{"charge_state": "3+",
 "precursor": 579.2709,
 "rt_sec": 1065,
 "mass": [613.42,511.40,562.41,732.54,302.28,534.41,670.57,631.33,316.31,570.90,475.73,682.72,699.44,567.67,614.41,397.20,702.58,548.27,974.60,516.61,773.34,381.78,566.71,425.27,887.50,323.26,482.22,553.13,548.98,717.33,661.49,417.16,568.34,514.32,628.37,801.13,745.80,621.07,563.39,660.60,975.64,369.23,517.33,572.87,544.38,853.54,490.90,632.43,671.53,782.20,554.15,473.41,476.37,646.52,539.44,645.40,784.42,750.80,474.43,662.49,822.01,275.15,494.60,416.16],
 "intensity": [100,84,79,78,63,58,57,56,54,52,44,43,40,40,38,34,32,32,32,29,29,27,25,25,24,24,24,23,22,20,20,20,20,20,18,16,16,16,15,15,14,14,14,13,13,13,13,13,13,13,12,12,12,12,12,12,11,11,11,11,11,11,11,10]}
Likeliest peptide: [Gln->pyro-Glu]-QREPHMSNC[Carbamidomethyl]PVLER (confidence 99%)
Chemical formula: C71H114N24O23S2; Calculated mass: 1734.7930 Da; Precursor error: -1.2 ppm; Bonds covered: 7 of 13; Species: Trypanosoma brucei; Precursor neutral mass: 1734.791 Da
Fragment matches: y5+ = 613.42, y6+ = 773.34, y7+ = 887.50, y8+ = 974.60, y11++ = 670.57, b3+ = 397.20, b5+ = 631.33, b5++ = 316.31, b6++ = 381.78, b7++ = 425.27, b8++ = 482.22, b9++ = 562.41, b11++ = 660.60, b8-H2O++ = 473.41, a3+ = 369.23, y5+ M+1 = 614.41, b5+ M+1 = 632.43, y8+ M+1 = 975.64

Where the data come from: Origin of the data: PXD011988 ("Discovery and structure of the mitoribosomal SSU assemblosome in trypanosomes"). Source species: Trypanosoma brucei brucei TREU927. Experimental condition: strain: TREU927; material: affinity-purified mitoribosomal small subunit assembly intermediate. Protease used: trypsin. The mass spectrometer used for acquisition was LTQ Orbitrap Elite. The fragment scans are low resolution (about ±0.5 m/z).